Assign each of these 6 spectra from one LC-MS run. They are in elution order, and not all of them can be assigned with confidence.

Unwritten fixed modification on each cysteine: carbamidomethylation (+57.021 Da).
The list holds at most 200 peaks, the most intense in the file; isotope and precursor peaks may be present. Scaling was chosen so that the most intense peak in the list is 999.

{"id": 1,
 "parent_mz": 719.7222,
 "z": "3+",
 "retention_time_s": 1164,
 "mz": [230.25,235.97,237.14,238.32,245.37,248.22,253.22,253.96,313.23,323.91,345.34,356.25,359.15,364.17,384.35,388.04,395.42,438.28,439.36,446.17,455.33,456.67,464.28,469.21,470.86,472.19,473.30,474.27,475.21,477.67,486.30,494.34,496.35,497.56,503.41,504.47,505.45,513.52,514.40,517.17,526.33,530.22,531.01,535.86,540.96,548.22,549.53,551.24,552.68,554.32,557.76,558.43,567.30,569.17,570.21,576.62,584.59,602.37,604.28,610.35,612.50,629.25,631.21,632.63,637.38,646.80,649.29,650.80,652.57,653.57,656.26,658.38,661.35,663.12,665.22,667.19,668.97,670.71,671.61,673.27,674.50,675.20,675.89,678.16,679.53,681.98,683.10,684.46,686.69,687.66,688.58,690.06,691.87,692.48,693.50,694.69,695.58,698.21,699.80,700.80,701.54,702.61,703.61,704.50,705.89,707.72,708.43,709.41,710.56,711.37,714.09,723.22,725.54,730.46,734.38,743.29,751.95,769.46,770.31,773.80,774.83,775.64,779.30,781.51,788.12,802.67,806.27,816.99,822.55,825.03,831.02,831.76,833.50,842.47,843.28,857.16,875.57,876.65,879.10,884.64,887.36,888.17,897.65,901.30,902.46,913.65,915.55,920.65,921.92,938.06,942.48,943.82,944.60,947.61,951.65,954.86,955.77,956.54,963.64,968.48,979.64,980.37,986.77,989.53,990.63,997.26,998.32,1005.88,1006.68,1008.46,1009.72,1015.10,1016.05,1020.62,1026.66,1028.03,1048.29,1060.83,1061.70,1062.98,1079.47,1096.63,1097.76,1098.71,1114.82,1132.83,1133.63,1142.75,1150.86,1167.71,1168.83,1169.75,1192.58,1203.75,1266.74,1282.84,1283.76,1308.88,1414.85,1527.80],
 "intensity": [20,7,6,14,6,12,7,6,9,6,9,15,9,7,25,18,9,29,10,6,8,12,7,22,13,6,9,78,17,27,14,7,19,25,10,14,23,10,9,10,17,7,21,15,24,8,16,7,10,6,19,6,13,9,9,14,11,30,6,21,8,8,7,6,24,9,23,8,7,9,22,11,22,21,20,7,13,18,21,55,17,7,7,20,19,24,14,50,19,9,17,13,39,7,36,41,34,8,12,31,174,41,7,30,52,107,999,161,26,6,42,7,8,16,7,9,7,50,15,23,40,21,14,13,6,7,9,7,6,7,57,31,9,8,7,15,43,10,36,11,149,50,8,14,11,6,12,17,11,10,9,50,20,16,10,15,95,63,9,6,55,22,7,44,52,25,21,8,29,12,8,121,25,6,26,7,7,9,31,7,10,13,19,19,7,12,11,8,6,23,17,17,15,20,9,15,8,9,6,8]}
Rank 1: none found

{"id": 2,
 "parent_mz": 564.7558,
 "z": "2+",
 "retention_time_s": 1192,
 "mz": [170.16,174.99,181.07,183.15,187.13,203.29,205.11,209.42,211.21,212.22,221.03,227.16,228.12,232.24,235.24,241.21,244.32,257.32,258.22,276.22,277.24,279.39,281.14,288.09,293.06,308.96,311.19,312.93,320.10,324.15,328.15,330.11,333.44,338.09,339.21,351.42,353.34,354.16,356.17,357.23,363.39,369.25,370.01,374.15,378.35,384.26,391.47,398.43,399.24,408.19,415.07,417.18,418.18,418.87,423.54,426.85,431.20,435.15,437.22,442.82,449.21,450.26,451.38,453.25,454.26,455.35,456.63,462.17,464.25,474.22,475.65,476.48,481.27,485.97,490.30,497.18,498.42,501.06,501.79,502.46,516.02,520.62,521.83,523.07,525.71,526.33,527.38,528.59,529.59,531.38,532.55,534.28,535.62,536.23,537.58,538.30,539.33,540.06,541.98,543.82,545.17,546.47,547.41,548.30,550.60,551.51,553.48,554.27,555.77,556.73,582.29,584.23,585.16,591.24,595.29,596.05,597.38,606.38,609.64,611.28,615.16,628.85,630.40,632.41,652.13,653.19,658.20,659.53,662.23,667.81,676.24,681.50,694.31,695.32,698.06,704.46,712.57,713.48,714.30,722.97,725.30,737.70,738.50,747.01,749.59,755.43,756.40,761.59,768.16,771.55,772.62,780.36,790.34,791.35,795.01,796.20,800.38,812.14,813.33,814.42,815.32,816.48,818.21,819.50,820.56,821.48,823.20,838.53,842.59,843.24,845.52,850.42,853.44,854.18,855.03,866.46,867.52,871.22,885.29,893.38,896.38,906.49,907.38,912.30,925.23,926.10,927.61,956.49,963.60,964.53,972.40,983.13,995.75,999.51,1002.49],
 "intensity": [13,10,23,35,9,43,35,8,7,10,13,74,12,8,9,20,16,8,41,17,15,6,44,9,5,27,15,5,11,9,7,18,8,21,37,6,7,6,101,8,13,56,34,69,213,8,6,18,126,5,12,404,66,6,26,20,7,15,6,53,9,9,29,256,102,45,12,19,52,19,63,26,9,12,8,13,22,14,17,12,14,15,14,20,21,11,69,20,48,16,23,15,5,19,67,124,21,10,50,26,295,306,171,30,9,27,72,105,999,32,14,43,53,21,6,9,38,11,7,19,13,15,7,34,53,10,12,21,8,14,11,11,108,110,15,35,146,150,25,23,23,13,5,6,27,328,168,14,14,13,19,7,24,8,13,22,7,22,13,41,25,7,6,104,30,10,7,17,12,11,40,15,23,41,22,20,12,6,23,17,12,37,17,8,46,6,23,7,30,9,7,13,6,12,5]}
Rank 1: EDEPLKPDGE, 95%
Formula: C47H73N11O21 | Calculated mass: 1127.4982 Da | Cleavages seen: 4 of 9 | Organism: Eubacterium limosum
Ion assignments:
ion	m/z
y_2+	205.11
b_2-H2O+	227.16
b_3-H2O+	356.17
b_3-H2O+ M+1	357.23
b_3+	374.15
y_7++	378.35
y_4-H2O+	399.24
y_4+	417.18
y_4+ M+1	418.18
b_4-H2O+	453.25
b_4-H2O+ M+1	454.26
y_5+	545.17
parent-H2O++	555.77
b_5+	584.23
b_6-H2O+	694.31
b_6-NH3+	695.32
b_6+	712.57
y_7+	755.43
y_7+ M+1	756.40
b_8-H2O+	906.49
b_8-H2O+ M+1	907.38

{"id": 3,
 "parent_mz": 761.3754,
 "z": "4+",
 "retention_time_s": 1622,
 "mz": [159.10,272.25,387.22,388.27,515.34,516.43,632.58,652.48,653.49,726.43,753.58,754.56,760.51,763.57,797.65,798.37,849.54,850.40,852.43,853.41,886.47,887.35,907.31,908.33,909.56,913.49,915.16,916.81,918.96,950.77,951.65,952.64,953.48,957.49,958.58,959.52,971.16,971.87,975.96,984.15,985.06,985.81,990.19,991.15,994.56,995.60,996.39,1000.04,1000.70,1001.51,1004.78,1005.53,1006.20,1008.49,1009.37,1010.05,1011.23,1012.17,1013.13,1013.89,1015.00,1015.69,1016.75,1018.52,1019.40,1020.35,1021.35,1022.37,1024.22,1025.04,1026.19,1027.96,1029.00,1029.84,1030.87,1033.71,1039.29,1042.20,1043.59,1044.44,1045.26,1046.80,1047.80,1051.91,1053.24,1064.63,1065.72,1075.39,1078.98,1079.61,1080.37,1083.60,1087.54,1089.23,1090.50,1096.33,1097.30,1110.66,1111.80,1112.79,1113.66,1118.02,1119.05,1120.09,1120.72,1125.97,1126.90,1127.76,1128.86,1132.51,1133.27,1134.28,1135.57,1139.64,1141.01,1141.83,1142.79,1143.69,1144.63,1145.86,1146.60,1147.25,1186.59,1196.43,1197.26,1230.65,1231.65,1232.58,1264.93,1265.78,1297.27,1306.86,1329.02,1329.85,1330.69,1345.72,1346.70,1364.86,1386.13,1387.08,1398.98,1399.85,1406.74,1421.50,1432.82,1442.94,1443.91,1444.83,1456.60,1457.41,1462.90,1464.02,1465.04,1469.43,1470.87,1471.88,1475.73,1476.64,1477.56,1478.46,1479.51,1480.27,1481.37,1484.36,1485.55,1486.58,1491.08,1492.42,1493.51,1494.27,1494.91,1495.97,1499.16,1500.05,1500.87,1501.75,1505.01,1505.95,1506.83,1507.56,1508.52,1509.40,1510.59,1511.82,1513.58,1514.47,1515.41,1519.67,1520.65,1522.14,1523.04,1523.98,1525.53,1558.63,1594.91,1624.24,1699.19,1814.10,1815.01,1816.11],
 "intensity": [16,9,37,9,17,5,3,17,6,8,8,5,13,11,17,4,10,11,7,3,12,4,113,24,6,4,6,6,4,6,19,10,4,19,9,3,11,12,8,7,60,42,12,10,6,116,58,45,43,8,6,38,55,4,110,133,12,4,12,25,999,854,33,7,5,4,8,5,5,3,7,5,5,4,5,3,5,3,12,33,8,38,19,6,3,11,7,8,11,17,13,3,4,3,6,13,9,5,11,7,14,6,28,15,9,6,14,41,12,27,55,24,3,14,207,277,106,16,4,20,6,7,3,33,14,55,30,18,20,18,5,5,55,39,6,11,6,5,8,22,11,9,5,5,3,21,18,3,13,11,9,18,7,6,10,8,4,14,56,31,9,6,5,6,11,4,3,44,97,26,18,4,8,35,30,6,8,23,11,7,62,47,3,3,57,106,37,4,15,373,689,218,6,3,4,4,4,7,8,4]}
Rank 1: none found

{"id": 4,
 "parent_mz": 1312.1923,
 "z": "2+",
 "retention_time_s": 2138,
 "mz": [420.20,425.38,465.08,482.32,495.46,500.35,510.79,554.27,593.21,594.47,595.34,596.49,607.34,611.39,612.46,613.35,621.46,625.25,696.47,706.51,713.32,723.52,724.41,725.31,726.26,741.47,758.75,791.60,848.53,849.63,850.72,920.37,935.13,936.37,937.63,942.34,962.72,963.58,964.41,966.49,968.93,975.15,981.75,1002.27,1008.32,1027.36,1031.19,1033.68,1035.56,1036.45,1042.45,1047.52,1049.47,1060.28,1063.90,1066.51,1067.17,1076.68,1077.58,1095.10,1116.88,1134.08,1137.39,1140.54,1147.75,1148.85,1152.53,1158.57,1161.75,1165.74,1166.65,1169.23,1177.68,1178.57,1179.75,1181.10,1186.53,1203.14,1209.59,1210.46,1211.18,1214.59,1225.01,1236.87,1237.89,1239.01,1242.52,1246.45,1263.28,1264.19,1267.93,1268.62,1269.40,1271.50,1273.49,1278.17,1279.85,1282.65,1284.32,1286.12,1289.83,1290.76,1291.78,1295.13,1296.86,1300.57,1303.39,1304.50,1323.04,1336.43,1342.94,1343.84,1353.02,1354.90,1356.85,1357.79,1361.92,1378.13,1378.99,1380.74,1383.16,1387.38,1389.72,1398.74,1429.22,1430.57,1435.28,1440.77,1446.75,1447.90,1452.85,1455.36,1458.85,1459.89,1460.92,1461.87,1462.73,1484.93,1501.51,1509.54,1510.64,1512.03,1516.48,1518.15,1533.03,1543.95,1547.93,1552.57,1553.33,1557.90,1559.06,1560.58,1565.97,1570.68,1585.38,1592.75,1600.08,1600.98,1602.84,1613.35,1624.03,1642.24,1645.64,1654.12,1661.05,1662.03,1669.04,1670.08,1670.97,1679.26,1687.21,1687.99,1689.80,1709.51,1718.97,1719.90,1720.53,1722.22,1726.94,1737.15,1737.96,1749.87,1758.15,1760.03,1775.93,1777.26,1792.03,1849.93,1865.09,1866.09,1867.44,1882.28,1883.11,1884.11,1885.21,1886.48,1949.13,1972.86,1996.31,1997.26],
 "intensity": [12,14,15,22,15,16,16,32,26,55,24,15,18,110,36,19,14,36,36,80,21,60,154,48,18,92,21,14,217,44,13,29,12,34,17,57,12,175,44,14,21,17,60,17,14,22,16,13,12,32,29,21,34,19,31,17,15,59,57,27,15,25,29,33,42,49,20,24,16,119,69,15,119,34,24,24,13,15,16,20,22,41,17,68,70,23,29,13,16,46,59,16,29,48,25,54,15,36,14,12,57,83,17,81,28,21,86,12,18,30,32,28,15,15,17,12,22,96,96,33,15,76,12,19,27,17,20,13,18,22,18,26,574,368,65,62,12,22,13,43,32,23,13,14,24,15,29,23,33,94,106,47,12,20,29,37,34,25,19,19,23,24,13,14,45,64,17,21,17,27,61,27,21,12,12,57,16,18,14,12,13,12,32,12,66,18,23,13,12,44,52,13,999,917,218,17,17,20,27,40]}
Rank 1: none found

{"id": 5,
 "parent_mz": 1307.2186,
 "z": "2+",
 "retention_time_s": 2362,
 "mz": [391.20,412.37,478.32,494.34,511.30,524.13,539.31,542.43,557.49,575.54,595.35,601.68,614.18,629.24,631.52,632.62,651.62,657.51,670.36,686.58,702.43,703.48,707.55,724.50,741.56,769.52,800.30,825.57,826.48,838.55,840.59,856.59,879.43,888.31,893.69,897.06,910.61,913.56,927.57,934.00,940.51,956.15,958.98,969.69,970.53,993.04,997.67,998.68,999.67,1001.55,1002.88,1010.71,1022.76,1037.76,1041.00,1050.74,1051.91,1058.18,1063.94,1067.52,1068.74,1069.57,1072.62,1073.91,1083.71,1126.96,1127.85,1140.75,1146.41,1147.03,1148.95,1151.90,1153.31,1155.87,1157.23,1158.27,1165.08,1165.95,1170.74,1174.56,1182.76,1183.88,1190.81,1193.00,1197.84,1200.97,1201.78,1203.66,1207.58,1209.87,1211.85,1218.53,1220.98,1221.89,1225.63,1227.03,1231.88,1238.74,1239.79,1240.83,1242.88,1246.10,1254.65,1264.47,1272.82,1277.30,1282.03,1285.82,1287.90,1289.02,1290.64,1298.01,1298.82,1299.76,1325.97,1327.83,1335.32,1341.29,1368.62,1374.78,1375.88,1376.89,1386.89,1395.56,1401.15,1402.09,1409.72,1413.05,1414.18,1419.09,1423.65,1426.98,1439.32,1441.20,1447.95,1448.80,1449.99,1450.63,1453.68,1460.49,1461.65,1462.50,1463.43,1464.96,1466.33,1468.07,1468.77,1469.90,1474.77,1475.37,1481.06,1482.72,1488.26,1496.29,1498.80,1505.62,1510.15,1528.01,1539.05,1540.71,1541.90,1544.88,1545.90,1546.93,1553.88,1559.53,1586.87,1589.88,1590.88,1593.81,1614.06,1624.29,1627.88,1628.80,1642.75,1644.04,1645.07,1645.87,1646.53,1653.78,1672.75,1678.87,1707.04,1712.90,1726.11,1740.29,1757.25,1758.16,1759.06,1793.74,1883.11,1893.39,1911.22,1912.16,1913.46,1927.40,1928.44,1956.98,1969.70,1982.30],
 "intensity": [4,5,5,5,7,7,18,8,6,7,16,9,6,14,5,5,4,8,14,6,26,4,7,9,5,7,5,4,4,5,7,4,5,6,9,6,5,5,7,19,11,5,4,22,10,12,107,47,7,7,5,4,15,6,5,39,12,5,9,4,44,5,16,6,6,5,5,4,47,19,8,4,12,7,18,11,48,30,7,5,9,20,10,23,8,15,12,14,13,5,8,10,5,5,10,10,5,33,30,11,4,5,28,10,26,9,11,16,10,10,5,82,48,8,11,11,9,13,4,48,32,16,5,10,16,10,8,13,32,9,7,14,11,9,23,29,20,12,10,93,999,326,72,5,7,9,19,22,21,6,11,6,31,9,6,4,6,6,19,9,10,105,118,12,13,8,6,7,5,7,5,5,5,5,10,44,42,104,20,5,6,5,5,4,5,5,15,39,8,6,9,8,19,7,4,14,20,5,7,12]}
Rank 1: not identified

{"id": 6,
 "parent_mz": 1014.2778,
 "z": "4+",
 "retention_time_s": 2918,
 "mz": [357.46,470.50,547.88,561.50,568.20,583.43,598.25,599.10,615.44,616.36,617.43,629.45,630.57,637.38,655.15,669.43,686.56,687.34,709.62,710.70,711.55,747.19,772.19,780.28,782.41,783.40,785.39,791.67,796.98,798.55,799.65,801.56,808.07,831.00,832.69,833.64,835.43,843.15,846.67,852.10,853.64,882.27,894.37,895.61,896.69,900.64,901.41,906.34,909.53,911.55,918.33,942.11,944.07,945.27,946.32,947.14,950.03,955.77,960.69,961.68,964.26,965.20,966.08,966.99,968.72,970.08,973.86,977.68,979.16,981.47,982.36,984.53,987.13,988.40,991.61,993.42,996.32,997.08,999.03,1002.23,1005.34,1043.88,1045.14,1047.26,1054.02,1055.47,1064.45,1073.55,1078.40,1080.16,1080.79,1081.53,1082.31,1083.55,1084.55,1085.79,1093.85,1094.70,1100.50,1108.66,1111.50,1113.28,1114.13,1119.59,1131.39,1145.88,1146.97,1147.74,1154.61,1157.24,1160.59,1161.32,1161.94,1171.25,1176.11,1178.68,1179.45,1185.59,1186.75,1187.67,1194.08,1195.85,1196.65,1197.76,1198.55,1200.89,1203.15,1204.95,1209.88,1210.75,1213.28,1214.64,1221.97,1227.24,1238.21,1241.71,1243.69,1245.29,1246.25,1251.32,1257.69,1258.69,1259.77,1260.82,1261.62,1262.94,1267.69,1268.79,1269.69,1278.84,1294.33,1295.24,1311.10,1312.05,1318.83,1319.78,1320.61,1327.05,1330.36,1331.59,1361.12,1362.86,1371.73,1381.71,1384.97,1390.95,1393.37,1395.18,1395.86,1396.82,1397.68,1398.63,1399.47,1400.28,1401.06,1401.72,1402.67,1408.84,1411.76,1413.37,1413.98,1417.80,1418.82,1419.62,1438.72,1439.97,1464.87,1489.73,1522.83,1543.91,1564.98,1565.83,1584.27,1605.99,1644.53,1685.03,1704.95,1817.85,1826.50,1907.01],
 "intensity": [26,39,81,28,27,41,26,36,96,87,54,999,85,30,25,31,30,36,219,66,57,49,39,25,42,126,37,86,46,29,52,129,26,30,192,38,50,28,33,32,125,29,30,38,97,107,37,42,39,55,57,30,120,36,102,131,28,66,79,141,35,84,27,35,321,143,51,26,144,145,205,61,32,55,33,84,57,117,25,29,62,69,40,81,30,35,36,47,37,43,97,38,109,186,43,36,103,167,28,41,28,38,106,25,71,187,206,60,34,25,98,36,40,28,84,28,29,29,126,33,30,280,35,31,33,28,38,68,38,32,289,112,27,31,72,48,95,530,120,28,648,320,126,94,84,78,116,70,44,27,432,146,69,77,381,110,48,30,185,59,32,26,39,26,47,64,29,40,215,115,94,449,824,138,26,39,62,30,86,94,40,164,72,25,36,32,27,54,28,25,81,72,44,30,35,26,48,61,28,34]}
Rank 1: none found

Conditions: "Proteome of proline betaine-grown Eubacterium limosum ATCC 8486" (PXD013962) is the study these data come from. The sample was prepared from Eubacterium limosum. Conditions of this sample: strain: ATCC 8486; material: cells; medium: defined medium with 50 mM proline betaine; treatment: growth substrate proline betaine. Proteolysis was carried out with trypsin. MS instrument: Orbitrap Fusion. Fragments were measured at unit resolution, so match them within 0.5 m/z.